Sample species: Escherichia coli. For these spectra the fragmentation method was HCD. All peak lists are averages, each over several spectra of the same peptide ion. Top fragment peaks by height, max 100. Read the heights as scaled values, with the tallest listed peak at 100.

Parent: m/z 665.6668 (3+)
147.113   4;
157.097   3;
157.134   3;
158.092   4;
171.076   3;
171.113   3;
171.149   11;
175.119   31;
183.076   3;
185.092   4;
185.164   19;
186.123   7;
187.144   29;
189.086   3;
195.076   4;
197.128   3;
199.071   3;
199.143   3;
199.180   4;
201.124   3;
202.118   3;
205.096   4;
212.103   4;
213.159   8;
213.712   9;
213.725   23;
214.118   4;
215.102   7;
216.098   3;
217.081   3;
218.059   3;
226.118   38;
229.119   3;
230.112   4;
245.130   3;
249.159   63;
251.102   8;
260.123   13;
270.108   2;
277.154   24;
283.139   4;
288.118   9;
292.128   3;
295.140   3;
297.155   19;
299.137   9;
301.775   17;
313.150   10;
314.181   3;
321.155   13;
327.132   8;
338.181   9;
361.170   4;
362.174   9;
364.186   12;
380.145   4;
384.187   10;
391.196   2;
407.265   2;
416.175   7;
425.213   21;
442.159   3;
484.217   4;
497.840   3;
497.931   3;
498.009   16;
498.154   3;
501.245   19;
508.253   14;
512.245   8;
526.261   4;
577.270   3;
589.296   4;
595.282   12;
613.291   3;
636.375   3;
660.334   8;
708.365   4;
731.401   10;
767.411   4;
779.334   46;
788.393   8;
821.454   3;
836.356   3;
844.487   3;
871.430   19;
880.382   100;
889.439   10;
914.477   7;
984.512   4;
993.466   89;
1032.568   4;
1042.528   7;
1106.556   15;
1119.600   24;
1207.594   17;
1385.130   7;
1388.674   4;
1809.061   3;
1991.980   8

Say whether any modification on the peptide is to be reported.
Modifications to report: none.

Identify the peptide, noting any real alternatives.
1) LYSPQAQTIITDYYYR (prob. 0.99)

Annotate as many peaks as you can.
{"int(SP-CO)": 157.097, "y1-NH3": 158.092, "y1": 175.119, "int(SP)": 185.092, "int(TD-CO)": 189.086, "int(TD-H2O)": 199.071, "int(QT-CO)": 202.118, "int(QT-H2O)": 212.103, "int(TD)": 217.081, "int(PQ)": 226.118, "int(QT)": 230.112, "a2": 249.159, "int(YS)": 251.102, "b2": 277.154, "int(SPQ-H2O)": 295.140, "int(PQA)": 297.155, "int(YY-CO)": 299.137, "int(SPQ)": 313.150, "y2-NH3": 321.155, "int(YY)": 327.132, "y2": 338.181, "b3": 364.186, "int(TDY)": 380.145, "int(SPQA)": 384.187, "int(PQAQ)": 425.213, "int(DYY)": 442.159, "y3-NH3": 484.217, "y3": 501.245, "int(PQAQT)": 526.261, "b5": 589.296, "b6": 660.334, "y5": 779.334, "b7": 788.393, "b8-H2O": 871.430, "y6": 880.382, "b8": 889.439, "b9-H2O": 984.512, "y7": 993.466, "y8": 1106.556, "y9": 1207.594, "y11-H2O": 1388.674}

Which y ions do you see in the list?
y1, y2, y3, y5, y6, y7, y8 and y9.

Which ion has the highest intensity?
The identity of the m/z 880.382 peak is y6: the last 6 residues (TDYYYR), charge 1+.

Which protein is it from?
Thiosulfate-binding protein (cysP, P16700), residues 271 to 286.

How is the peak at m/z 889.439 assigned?
For m/z 889.439, the assignment is b8: the first 8 residues (LYSPQAQT), charge 1+.